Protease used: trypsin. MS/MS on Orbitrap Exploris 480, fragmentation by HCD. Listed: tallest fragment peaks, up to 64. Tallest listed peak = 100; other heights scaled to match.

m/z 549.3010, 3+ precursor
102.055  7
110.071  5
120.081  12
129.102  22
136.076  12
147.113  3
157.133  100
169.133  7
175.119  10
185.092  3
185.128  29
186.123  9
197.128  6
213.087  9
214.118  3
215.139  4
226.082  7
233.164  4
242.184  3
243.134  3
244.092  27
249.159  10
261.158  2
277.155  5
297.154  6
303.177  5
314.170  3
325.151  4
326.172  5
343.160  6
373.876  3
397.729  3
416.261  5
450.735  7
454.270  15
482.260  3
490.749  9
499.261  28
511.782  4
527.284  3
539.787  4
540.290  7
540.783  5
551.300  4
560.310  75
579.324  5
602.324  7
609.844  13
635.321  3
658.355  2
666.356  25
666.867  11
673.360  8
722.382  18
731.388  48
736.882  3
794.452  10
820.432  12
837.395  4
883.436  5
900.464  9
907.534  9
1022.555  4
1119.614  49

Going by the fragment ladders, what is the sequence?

Neutral mass 1644.881 Da (precursor m/z 549.3010, 3+).

From the C-terminus, the y series, with water plus one proton (19.018) as its origin:
y1 175.119: +156.101 = R
y? 303.177: +128.058 = a gap (could be Q, or A + G, in either order)
y? 416.261: +113.084 = L/I
y? 579.324: +163.063 = Y
y? 666.356: +87.032 = S
y? 794.452: +128.096 = K
y? 907.534: +113.082 = L/I
y? 1022.555: +115.021 = D
y? 1119.614: +97.059 = P
End of the y ladder to MH+: 526.27 = a gap that this step does not resolve

b ladder, read from the N-terminal end, beginning with a proton (1.007):
b2 185.128: +184.121 = a gap (could be A + L/I, in either order)
b3 314.170: +129.042 = E
b5 527.284: +213.114 = a gap (could be G + R, or N + V, in either order)

Sequence with mass gaps: {184.121}E{213.114}PDLKSYL{128.058}R. L = Leu or Ile.

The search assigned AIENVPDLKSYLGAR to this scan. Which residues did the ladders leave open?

- AI: calculated 184.121, observed 184.121
- NV: calculated 213.111, observed 213.114
- GA: calculated 128.059, observed 128.058
Calculated mass 1644.884 Da; observed 1644.881 Da.

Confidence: 0.99
Peaks accounted for: 102.055 -> imm. E, 136.076 -> imm. Y, 157.133 -> a2, 169.133 -> internal VP-CO, 175.119 -> y1, 185.092 -> internal PD-CO, 185.128 -> b2, 186.123 -> internal NV-CO, 197.128 -> internal VP, 213.087 -> internal PD, 214.118 -> internal NV, 215.139 -> internal IE-CO, 226.082 -> internal EN-H2O, 242.184 -> internal LK, 243.134 -> internal IE, 244.092 -> internal EN, 249.159 -> internal YL-CO, 277.155 -> internal YL, 303.177 -> y3, 314.170 -> b3, 325.151 -> internal ENV-H2O, 326.172 -> internal PDL, 343.160 -> internal ENV, 397.729 -> y7²⁺, 416.261 -> y4, 454.270 -> y8²⁺, 482.260 -> b9-NH3²⁺, 511.782 -> y9²⁺, 527.284 -> b5, 551.300 -> y10-H2O²⁺, 560.310 -> y10²⁺, 579.324 -> y5, 609.844 -> y11²⁺, 658.355 -> y12-NH3²⁺, 666.356 -> y6, 666.867 -> y12²⁺, 722.382 -> y13-H2O²⁺, 731.388 -> y13²⁺, 794.452 -> y7, 907.534 -> y8, 1022.555 -> y9, 1119.614 -> y10